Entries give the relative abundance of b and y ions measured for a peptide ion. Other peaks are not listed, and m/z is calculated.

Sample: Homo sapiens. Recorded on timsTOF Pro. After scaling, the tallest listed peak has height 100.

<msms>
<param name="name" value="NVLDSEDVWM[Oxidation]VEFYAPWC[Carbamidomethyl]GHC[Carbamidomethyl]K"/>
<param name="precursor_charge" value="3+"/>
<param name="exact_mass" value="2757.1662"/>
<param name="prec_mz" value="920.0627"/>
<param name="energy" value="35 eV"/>
<productMz>214.119 307.143 327.203 442.230 501.224 529.262 658.304 661.254 872.400 943.894 944.387 993.428 1050.942 1058.479 1115.463 1158.979 1216.493 1273.035</productMz>
<intensity>91.86 94.08 88.11 50.35 43.70 26.65 100.00 63.68 61.45 62.98 59.26 56.30 63.68 48.13 45.17 7.41 43.70 47.39</intensity>
<ion>"b2" "y2" "b3" "b4" "y4" "b5" "b6" "y5" "b8" "y14++" "y7" "y15++" "y16++" "b9" "y17++" "y18++" "y19++" "y20++"</ion>
</msms>

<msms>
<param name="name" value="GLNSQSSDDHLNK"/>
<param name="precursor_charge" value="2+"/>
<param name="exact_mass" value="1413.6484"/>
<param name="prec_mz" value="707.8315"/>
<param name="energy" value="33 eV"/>
<productMz>261.156 372.188 511.299 587.278 626.326 741.353 789.337 828.385 904.364 915.417 1130.507</productMz>
<intensity>59.81 85.25 50.00 56.54 80.32 93.46 100.00 51.66 47.53 71.29 42.63</intensity>
<ion>"y2" "b4" "y4" "b6" "y5" "y6" "b8" "y7" "b9" "y8" "y10"</ion>
</msms>

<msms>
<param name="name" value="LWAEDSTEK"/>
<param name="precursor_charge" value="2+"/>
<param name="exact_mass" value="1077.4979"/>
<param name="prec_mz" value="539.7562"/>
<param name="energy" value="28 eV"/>
<productMz>276.155 300.171 377.203 464.235 579.262 708.305 779.342 803.357 965.421</productMz>
<intensity>20.30 15.10 16.09 18.57 10.39 32.91 100.00 16.83 24.01</intensity>
<ion>"y2" "b2" "y3" "y4" "y5" "y6" "y7" "b7" "y8"</ion>
</msms>

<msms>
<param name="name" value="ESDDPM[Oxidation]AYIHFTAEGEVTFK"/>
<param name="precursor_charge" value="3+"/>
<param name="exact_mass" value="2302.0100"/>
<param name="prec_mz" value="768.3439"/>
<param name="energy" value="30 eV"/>
<productMz>633.312 680.361 689.854 771.385 806.904 809.404 880.441 981.489 1005.425</productMz>
<intensity>45.04 70.26 54.05 18.02 70.26 93.70 59.47 100.00 56.74</intensity>
<ion>"y11++" "y6" "y12++" "y13++" "y14++" "y7" "y8" "y9" "b18++"</ion>
</msms>

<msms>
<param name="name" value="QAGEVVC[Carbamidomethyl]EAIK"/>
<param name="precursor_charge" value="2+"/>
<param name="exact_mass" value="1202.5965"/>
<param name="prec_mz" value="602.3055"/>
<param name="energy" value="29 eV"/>
<productMz>260.197 331.234 386.167 460.277 485.235 584.304 620.307 719.376 744.334 818.444 944.414 947.487 1004.508 1075.545</productMz>
<intensity>30.62 18.97 18.75 10.99 11.42 18.97 100.00 68.75 20.04 61.62 16.59 4.96 33.40 7.97</intensity>
<ion>"y2" "y3" "b4" "y4" "b5" "b6" "y5" "y6" "b7" "y7" "b9" "y8" "y9" "y10"</ion>
</msms>

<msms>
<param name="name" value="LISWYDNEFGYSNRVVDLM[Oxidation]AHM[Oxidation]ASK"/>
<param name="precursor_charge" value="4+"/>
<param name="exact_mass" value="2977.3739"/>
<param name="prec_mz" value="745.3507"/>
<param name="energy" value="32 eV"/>
<productMz>227.175 314.207 452.217 589.276 617.302 660.313 695.352 795.890 905.932 920.433 979.467 1035.460 1043.988 1158.523 1240.054</productMz>
<intensity>100.00 51.66 81.69 69.19 100.00 64.16 79.15 71.68 43.33 60.84 90.82 48.34 73.34 85.84 31.67</intensity>
<ion>"b2" "b3" "y4" "y5" "y11++" "y6" "y12++" "y14++" "y16++" "y8" "y17++" "y9" "y18++" "y20++" "y21++"</ion>
</msms>

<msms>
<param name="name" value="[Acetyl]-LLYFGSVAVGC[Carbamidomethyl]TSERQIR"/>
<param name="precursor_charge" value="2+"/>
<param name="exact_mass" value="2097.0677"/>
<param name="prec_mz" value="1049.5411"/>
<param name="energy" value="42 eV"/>
<productMz>432.249 822.440 893.477 1049.516 1049.567 1205.606 1276.643 1375.711</productMz>
<intensity>83.45 40.58 63.43 100.00 12.00 20.57 13.71 24.57</intensity>
<ion>"b3" "b7" "b8" "y8" "b10" "y10" "y11" "y12"</ion>
</msms>

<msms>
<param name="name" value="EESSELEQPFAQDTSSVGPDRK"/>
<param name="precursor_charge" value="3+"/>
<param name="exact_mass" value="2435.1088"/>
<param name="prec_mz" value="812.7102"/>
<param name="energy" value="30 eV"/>
<productMz>259.092 346.124 433.157 473.751 515.294 531.265 562.199 572.315 595.294 630.813 675.283 704.347 752.873 758.416 804.326 816.902 845.448 881.424 932.384 937.966 946.495 1002.487 1046.003 1061.522 1089.519 1154.040 1176.505</productMz>
<intensity>54.88 19.03 44.24 31.42 40.26 57.96 48.68 57.96 50.88 57.52 25.66 33.62 100.00 26.54 92.48 46.90 14.60 53.08 62.40 62.84 45.14 23.45 25.22 15.04 80.08 23.89 26.54</intensity>
<ion>"b2" "b3" "b4" "y9++" "y4" "y10++" "b5" "y5" "y11++" "y12++" "b6" "y13++" "y14++" "y7" "b7" "y15++" "y8" "y16++" "b8" "y17++" "y9" "y18++" "y19++" "y10" "y20++" "y21++" "b10"</ion>
</msms>

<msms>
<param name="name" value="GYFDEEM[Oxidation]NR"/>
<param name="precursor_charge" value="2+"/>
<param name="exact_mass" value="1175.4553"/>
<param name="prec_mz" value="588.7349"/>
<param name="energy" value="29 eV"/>
<productMz>221.092 289.162 368.160 436.197 565.240 694.282 809.309 956.378 1002.351</productMz>
<intensity>46.95 55.62 37.26 57.13 21.94 94.92 100.00 78.08 35.72</intensity>
<ion>"b2" "y2" "b3" "y3" "y4" "y5" "y6" "y7" "b8"</ion>
</msms>

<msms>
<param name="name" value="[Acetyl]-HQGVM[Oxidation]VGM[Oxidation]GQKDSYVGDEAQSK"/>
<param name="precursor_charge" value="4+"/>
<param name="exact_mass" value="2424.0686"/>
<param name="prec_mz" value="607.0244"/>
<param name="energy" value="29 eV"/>
<productMz>362.203 417.204 433.241 562.283 614.284 671.798 677.310 715.314 734.332 796.845 833.400 996.463</productMz>
<intensity>28.15 85.01 32.32 26.34 71.88 67.09 100.00 50.29 86.23 55.71 57.47 14.97</intensity>
<ion>"y3" "y8++" "y4" "y5" "b11++" "b12++" "y6" "b13++" "y7" "b14++" "y8" "y9"</ion>
</msms>

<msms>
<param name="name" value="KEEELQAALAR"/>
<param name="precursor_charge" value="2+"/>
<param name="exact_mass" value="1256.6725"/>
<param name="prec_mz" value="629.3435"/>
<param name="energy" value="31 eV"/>
<productMz>246.156 258.145 359.240 387.187 430.277 501.314 516.230 629.314 629.373 742.457 757.373 828.410 871.500 899.447 1000.542 1012.531 1083.568 1129.585</productMz>
<intensity>26.81 67.33 68.99 62.01 39.94 19.56 23.18 31.84 67.58 100.00 9.78 17.87 22.90 17.04 45.80 17.32 2.51 29.32</intensity>
<ion>"y2" "b2" "y3" "b3" "y4" "y5" "b4" "b5" "y6" "y7" "b6" "b7" "y8" "b8" "y9" "b9" "b10" "y10"</ion>
</msms>

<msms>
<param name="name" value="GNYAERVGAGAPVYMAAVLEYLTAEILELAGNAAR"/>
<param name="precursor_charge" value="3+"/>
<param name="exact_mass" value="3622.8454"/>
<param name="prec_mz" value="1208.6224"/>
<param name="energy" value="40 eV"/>
<productMz>317.193 431.236 488.236 488.258 535.215 559.295 672.379 790.384 801.421 802.936 804.385 839.904 847.406 889.438 914.505 945.980 1010.501 1027.589 1046.501 1092.033 1156.632 1199.099 1227.669 1234.618 1328.717 1355.681 1412.223 1597.316</productMz>
<intensity>40.92 21.59 36.74 100.00 43.55 40.16 81.05 22.35 75.78 28.78 24.62 21.22 34.47 26.51 53.81 18.18 43.55 30.69 16.28 20.08 32.96 3.79 22.35 11.74 37.11 21.59 55.66 20.84</intensity>
<ion>"y3" "y4" "b10++" "y5" "b5" "y6" "y7" "b7" "y8" "y15++" "b16++" "b17++" "b8" "b18++" "y9" "b19++" "b20++" "y10" "b11" "b21++" "y11" "b23++" "y12" "b24++" "y13" "b26++" "b27++" "b31++"</ion>
</msms>

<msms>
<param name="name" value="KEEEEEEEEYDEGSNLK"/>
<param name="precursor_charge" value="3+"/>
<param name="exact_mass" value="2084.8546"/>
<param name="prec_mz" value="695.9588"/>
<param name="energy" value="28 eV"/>
<productMz>260.197 374.240 381.685 387.187 452.183 461.272 463.217 516.230 516.704 518.293 527.738 581.225 645.273 647.336 656.781 662.757 720.270 762.363 774.315 784.792 813.302 850.344 903.358 925.426 1032.400 1054.469 1161.443 1183.511</productMz>
<intensity>26.54 36.74 50.20 31.84 52.64 63.67 62.84 52.25 53.08 59.18 33.47 44.90 40.41 100.00 66.55 29.39 45.31 61.62 58.35 20.81 47.34 41.24 53.08 4.49 16.32 18.37 15.52 30.62</intensity>
<ion>"y2" "y3" "y7++" "b3" "b7++" "y4" "y8++" "b4" "b8++" "y5" "y9++" "b9++" "b5" "y6" "y11++" "b10++" "b11++" "y7" "b6" "b12++" "b13++" "y14++" "b7" "y8" "b8" "y9" "b9" "y10"</ion>
</msms>